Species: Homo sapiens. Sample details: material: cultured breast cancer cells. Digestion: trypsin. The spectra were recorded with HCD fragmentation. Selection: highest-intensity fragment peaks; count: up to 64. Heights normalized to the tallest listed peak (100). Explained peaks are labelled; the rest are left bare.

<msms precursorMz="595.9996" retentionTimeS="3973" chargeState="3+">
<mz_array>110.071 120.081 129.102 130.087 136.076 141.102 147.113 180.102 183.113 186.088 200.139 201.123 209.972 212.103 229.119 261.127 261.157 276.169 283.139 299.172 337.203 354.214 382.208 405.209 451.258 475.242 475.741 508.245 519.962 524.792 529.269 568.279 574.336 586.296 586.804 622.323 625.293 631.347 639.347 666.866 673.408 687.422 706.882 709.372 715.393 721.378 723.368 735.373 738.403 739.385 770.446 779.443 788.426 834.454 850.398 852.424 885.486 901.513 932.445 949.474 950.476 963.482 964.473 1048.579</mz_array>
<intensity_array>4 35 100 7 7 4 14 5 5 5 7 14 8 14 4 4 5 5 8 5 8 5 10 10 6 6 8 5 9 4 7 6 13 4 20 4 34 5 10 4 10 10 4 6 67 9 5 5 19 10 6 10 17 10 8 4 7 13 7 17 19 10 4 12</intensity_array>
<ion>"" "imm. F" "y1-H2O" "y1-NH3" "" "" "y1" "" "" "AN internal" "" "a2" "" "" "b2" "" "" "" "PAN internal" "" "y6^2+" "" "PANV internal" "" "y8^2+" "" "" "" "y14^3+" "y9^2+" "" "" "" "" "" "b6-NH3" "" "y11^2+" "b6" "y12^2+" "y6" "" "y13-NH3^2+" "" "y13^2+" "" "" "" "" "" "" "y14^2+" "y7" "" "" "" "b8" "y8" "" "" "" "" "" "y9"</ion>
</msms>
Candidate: DLKPANVFLDGKQNVK
ID confidence: 99%
Modifications: none | Chemical formula: C80H132N22O24 | Error: -0.8 ppm | Intensity explained: 54% | Bonds covered: 10 of 15 | Protein's organism: Homo sapiens | Precursor neutral mass: 1784.977 Da | Stretches of unproven order: D1-L2, G11-V15
Probable second peptide in the scan: FKGQILM(ox)PNIGYGSNK (3+, m/z 594.98): y2 261.16, b2 276.17, y4 405.21, b5 574.34, y6 625.29, b6 687.42, b7 834.45, y8 852.42, y9 949.47